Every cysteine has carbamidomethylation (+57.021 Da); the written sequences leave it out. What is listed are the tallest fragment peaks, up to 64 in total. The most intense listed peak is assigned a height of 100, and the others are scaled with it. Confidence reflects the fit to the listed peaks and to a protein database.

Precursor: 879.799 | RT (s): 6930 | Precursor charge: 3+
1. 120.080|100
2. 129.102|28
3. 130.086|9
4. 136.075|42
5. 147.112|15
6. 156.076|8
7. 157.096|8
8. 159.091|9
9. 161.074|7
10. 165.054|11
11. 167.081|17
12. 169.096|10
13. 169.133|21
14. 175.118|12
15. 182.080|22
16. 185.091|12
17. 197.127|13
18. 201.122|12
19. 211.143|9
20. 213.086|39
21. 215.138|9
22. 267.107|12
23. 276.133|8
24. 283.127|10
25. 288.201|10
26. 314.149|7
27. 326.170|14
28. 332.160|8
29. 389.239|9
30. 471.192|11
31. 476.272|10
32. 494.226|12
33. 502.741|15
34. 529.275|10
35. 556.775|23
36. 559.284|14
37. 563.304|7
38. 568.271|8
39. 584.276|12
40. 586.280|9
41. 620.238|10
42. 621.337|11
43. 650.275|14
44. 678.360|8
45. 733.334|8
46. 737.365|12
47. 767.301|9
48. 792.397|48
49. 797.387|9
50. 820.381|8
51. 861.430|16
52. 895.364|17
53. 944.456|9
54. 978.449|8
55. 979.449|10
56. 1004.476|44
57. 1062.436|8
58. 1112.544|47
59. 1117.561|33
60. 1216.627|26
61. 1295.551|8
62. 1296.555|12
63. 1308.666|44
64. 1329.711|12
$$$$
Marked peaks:
mz,ion
120.080,immonium F
792.397,b(8)
1112.544,y(11)
1308.666,y(13)
1004.476,b(10)
213.086,internal PD
1117.561,b(11)
1216.627,b(12)
556.775,y(11)++
169.133,internal PV-CO
502.741,b(10)++
326.170,internal PDL
559.284,b(11)++
197.127,internal PV
1329.711,b(13)
494.226,b(10)-NH3++
584.276,y(6)
185.091,internal PD-CO
621.337,b(6)
471.192,y(5)
169.096,internal PA
529.275,internal PAFNV
944.456,y(9)
797.387,y(8)
211.143,internal LP
156.076,y(1)
678.360,b(7)
First choice: HIADLAGNPDLVLPVPAFNVINGGSH
Certainty: 99%
Monoisotopic mass: 2636.3711 Da; Explained intensity: 58%; Backbone bonds with an ion: 13 of 25; Protein match: Beta-enolase (Eno3, P21550); Residues: 133-158; Species: Mus musculus

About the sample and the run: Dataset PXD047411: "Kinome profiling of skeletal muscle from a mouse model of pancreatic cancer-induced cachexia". The sample was prepared from Mus musculus. The peptides result from digestion with trypsin. Spectra were acquired by HCD fragmentation; the instrument was Q Exactive HF.